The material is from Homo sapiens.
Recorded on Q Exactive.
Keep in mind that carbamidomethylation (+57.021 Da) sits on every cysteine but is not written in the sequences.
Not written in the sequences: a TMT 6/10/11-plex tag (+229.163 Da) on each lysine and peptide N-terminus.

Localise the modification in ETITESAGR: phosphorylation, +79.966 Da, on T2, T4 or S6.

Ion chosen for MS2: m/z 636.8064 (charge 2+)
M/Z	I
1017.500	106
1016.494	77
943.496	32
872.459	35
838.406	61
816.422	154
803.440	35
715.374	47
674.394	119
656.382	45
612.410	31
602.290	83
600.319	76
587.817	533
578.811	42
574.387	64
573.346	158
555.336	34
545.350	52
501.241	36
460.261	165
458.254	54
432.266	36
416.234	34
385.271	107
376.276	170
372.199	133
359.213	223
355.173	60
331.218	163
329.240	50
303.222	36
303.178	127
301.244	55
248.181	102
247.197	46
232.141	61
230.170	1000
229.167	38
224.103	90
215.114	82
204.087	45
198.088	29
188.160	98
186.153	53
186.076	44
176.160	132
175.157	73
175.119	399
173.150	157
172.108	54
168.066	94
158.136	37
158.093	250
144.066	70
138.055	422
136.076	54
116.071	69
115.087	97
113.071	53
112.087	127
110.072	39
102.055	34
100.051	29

Modification site S6, peptide ETITES[Phospho]AGR. Modification at S6 explains b4 at 674.394 and b5 at 803.440; modification at T4 does not. With the modification on S6 there is a fit to b2 at 460.261, b3 at 573.346 and b4 at 674.394; with it on T2 there is not.

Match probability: 99%
Ions assigned:
102.055	immonium E
112.087	immonium R-NH3
158.093	y1-NH3
175.119	y1
215.114	y2-NH3
230.170	tag ion
232.141	y2
303.178	y3
331.218	a1
359.213	b1
372.199	y4-H3PO4
432.266	a2
460.261	b2
501.241	y5-H3PO4
545.350	a3
555.336	b3-H2O
573.346	b3
587.817	prec-H3PO4++
602.290	y6-H3PO4
656.382	b4-H2O
674.394	b4
715.374	y7-H3PO4
803.440	b5
816.422	y8-H3PO4
872.459	b6-H3PO4
943.496	b7-H3PO4